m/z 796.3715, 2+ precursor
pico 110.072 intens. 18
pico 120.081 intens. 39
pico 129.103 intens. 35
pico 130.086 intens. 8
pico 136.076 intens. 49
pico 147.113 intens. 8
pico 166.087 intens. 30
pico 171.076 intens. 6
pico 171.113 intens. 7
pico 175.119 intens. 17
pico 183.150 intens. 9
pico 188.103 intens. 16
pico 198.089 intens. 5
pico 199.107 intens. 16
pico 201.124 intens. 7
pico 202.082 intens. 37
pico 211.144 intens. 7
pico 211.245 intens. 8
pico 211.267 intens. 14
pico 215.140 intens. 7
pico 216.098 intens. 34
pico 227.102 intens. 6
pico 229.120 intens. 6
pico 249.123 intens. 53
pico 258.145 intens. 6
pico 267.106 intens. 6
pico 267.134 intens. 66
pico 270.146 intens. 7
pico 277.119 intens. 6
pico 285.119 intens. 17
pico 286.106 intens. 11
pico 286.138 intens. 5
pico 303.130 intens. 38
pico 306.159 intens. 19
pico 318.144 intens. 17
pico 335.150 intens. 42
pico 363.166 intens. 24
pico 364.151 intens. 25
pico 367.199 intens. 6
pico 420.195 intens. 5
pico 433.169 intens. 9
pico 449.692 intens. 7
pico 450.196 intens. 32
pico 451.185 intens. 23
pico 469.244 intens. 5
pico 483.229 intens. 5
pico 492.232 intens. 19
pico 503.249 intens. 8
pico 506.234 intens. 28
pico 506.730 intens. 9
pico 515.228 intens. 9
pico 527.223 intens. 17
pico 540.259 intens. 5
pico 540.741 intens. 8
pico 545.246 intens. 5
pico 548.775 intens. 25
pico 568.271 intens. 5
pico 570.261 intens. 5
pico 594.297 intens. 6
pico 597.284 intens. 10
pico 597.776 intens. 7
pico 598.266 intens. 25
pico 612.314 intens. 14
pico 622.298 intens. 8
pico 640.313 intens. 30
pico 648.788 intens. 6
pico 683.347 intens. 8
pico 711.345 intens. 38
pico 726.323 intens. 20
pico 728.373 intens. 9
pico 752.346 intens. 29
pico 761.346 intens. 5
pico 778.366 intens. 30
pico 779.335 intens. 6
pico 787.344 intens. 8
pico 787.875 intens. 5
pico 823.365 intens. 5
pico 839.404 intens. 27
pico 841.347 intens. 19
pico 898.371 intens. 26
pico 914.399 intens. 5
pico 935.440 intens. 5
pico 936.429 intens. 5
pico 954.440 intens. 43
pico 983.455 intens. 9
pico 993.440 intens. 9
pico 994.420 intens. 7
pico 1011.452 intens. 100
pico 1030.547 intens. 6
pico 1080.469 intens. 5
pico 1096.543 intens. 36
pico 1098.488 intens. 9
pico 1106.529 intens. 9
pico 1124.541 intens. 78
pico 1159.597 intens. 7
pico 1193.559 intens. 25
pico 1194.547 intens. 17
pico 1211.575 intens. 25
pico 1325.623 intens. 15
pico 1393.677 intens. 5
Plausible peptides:
- LPYEHAQDGISNTF - 0.99
Molecular formula: C71H102N18O24 | Theoretical neutral mass: 1590.7314 Da | Backbone bonds with an ion: 11 of 13 | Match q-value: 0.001 | Source protein: Formate acetyltransferase (plfB, Q189V5) | Protein's organism: Clostridioides difficile
Fragment ions: 110.072 = immonium H | 120.081 = immonium F | 136.076 = immonium Y | 166.087 = y1 | 171.113 = GI internal | 183.150 = a2 | 188.103 = NT-CO internal | 198.089 = NT-H2O internal | 201.124 = IS internal | 202.082 = SN internal | 211.144 = b2 | 216.098 = NT internal | 249.123 = y2-H2O | 258.145 = GIS internal | 267.134 = y2 | 285.119 = SNT-H2O internal | 286.138 = DGI internal | 303.130 = SNT internal | 363.166 = y3-H2O | 364.151 = y3-NH3 | 450.196 = y4-H2O | 451.185 = y4-NH3 | 503.249 = b4 | 506.234 = b9++ | 527.223 = PYEH internal | 545.246 = y10++ | 597.284 = b11-H2O++ | 597.776 = b11-NH3++ | 598.266 = PYEHA internal | 612.314 = a5 | 622.298 = b5-H2O | 640.313 = b5 | 711.345 = b6 | 726.323 = PYEHAQ internal | 787.875 = parent-NH3++ | 839.404 = b7 | 936.429 = b8-H2O | 954.440 = b8 | 983.455 = a9 | 993.440 = b9-H2O | 994.420 = b9-NH3 | 1011.452 = b9 | 1096.543 = a10 | 1106.529 = b10-H2O | 1124.541 = b10 | 1193.559 = b11-H2O | 1194.547 = b11-NH3 | 1211.575 = b11 | 1325.623 = b12

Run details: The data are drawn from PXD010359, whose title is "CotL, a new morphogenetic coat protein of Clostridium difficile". The sample derives from Clostridioides difficile 630. The peptides result from digestion with trypsin. How were the spectra acquired? On Q Exactive HF, using HCD.